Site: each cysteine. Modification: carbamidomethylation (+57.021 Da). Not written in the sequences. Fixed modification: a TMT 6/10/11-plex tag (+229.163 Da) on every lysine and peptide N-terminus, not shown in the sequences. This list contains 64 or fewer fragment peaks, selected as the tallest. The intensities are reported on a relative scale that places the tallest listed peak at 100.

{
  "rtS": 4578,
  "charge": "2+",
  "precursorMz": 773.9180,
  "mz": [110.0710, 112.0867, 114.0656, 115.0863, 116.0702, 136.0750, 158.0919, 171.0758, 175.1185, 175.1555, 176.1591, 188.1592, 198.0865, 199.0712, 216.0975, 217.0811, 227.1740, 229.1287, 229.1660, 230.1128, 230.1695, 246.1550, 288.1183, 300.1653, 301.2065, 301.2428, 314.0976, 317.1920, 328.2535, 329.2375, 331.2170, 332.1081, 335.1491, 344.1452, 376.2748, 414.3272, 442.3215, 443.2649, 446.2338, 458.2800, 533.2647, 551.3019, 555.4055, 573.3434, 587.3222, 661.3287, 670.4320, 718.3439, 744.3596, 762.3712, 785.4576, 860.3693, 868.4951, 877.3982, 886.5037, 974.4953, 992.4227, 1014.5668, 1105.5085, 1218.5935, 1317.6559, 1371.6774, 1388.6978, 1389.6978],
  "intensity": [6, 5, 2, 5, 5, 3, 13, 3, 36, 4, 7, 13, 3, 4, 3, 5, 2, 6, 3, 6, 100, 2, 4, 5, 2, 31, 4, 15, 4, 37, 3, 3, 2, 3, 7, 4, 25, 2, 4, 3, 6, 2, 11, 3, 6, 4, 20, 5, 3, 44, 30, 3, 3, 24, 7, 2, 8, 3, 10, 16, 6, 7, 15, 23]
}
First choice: VLLDDTQSEAAR, 99%
Chemical formula: C62[13C]4H112N17[15N]O24; Calculated monoisotopic mass: 1545.8201 Da; Share of listed intensity explained: 78%; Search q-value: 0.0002; Protein: Golgin subfamily B member 1 (GOLGB1, Q14789)
Peaks accounted for:
- y1 +R, 175.1185
- y2 +A, 246.1550
- y3 +A, 317.1920
- y4 +E, 446.2338
- y5 +S, 533.2647
- y6 +Q, 661.3287
- y7 +T, 762.3712
- y8 +D, 877.3982
- y9 +D, 992.4227
- y10 +L, 1105.5085
- y11 +L, 1218.5935
- b1 +V, 329.2375
- b2 +L, 442.3215
- b3 +L, 555.4055
- b4 +D, 670.4320
- b5 +D, 785.4576
- b6 +T, 886.5037
- b7 +Q, 1014.5668
- y1-NH3, 158.0919
- y2-NH3, 229.1287
- y3-NH3, 300.1653
- y7-H2O, 744.3596
- y8-NH3, 860.3693
- b6-H2O, 868.4951
- a1, 301.2428
- a2, 414.3272
- int QS-H2O, 198.0865
- int DT-H2O, 199.0712
- int QS, 216.0975
- int DT, 217.0811
- int LL, 227.1740
- int TQ, 230.1128
- int SEA, 288.1183
- int DDT-H2O, 314.0976
- int DDT, 332.1081
- int LDD, 344.1452
- imm. R-NH3, 112.0867
- cleaved tag, 230.1695

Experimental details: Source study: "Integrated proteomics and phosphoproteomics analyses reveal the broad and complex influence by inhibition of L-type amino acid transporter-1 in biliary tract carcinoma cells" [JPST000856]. Material from Homo sapiens was analysed. Conditions of this sample: strain: KKU-100; material: biliary tract cancer cells; extract: whole proteome. Cleavage enzyme: trypsin. Data were collected on Q Exactive.